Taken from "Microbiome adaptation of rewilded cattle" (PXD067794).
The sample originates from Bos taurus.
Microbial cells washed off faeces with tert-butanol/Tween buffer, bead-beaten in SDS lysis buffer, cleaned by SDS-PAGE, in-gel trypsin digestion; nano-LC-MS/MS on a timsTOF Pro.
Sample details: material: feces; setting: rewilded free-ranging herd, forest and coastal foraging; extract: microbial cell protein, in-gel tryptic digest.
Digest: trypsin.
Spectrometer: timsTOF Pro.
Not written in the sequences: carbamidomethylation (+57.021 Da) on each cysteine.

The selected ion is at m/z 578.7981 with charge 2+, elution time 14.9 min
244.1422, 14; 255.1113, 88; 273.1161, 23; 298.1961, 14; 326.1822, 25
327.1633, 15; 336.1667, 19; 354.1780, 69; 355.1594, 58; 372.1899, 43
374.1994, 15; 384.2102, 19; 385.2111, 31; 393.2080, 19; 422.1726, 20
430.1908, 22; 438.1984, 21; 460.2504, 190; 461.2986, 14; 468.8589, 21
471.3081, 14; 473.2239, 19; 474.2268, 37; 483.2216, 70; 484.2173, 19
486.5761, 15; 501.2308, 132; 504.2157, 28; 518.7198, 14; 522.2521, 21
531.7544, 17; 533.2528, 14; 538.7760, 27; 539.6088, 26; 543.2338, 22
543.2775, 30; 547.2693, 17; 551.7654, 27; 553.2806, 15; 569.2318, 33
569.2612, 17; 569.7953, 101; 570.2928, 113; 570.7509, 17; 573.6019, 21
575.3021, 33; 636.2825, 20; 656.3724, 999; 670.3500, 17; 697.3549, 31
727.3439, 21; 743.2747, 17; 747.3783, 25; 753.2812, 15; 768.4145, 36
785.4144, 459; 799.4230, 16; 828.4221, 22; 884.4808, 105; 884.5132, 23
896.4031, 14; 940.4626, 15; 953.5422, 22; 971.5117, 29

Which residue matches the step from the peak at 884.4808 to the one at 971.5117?
The residue mass of serine (S) is 87.0320, which matches the gap of 87.0309.

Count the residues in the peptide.
Residues: 11.

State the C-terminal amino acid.
Arginine (R)

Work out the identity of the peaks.
460.2504  y4
656.3724  y6
785.4144  y7
393.2080  y7 2+
884.4808  y8
971.5117  y9
543.2775  y10 2+
273.1161  b3
372.1899  b4
501.2308  b5
697.3549  b7
384.2102  y7-H2O 2+
255.1113  b3-H2O
354.1780  b4-H2O
355.1594  b4-NH3
483.2216  b5-H2O
569.7953  precursor-H2O 2+
570.2928  precursor-NH3 2+
430.1908  int. NSVE

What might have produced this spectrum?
{"ANSVEPVPSTR": "confident, 99%"}

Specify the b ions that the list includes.
b3, b4, b5 and b7.

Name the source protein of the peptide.
Villin-1 (VIL1, Q3SZP7), residues 506 to 516.